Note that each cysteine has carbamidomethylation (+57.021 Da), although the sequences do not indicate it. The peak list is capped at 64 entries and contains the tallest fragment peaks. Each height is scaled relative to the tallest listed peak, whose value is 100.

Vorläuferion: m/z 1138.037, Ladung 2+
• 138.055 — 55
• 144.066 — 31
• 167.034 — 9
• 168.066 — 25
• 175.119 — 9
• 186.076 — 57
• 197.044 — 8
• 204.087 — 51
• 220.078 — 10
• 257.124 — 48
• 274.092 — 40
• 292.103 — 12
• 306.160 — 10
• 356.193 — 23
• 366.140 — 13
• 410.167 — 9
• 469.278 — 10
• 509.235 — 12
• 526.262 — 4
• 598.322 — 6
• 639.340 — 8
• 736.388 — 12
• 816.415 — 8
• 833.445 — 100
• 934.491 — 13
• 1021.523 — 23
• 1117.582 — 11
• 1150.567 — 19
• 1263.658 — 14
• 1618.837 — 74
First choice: GAQVLESTPPPHVMR plus O-linked sugar of composition HexNAc1Hex1NeuAc1 (+656.228 Da), site not determined (strong, 90%)
Annotated peaks:
y7 833.445
Y0 1618.837
oxonium HexNAc-H2O 186.076
oxonium HexNAc fragment 138.055
oxonium HexNAc 204.087
b3 257.124
oxonium NeuAc-H2O 274.092
oxonium HexNAc fragment 144.066
oxonium HexNAc-2H2O 168.066
y9 1021.523
b4 356.193
y10 1150.567
y11 1263.658
y8 934.491
oxonium HexHexNAc 366.140
y6 736.388
oxonium NeuAc 292.103
y2 306.160
b5 469.278
y1 175.119
y5 639.340
y7-NH3 816.415
b6 598.322

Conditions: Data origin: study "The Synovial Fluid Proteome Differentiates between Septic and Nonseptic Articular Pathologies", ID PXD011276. Taxonomy: Equus caballus. Experimental condition: material: synovial fluid; health: osteochondrosis; extract: ProteoMiner low-abundance protein enrichment, on-bead tryptic digest. Digestion protease: trypsin. Instrument: Q Exactive.